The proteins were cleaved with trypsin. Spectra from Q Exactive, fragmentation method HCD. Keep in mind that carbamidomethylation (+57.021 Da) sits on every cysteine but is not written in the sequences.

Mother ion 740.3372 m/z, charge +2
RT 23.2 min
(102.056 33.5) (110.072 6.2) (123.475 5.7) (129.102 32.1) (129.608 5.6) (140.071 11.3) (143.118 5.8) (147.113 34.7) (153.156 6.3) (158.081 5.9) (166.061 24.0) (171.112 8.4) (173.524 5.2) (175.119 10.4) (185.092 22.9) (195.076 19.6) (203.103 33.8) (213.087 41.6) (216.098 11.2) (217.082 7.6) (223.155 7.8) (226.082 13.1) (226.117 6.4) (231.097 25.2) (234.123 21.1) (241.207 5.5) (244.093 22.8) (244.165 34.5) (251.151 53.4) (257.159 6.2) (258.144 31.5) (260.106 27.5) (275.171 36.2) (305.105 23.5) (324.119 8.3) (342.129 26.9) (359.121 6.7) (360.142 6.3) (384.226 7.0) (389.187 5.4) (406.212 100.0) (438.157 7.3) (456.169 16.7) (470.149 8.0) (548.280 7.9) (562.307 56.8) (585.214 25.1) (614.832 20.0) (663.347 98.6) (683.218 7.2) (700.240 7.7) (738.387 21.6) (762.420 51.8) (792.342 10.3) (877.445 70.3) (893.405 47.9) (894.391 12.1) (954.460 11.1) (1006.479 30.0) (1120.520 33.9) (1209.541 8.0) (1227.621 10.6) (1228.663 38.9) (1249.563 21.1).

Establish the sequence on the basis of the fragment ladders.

With m/z 740.3372 and charge 2+, the precursor has a neutral mass of 1478.660 Da.

For the y series, read from the C-terminus and start from water plus a proton (19.018):
y1 147.113: +128.095 = K
y2 275.171: +128.058 = Q
y3 406.212: +131.041 = M
y 562.307: +156.095 = tentatively R, or G + V, order unknown
y 663.347: +101.040 = T
y 762.420: +99.073 = V
y 877.445: +115.025 = D
y 1006.479: +129.034 = E
y 1120.520: +114.041 = N
y 1249.563: +129.043 = E
Intact peptide (MH+) less the final y ion: 230.10 = tentatively E + T, or M + V, order unknown

Take a proton (1.007) as the start and read the b series from the N-terminus:
b2 231.097: +230.090 = tentatively E + T, or M + V, order unknown
b3 360.142: +129.045 = E

Sequence with mass gaps: (230.090 Da)ENEDVT(156.095 Da)MQK.

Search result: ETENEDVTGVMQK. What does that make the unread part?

ET accounts for the 230.090 gap (calc. 230.090).
GV accounts for the 156.095 gap (calc. 156.090).
Total: 1478.656 Da calculated, 1478.660 Da from the precursor.

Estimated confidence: 0.99
Identified fragments: [(102.06, "a1"), (129.10, "y1-H2O"), (147.11, "y1"), (203.10, "a2"), (213.09, "b2-H2O"), (216.10, "int(EN-CO)"), (226.08, "int(EN-H2O)"), (231.10, "b2"), (244.09, "int(EN)"), (257.16, "y2-H2O"), (258.14, "y2-NH3"), (260.11, "int(MQ)"), (275.17, "y2"), (342.13, "b3-H2O"), (359.12, "int(NED)"), (360.14, "b3"), (389.19, "y3-NH3"), (406.21, "y3"), (456.17, "b4-H2O"), (562.31, "y5"), (585.21, "b5-H2O"), (663.35, "y6"), (700.24, "b6-H2O"), (762.42, "y7"), (877.45, "y8"), (1006.48, "y9"), (1120.52, "y10"), (1249.56, "y11")]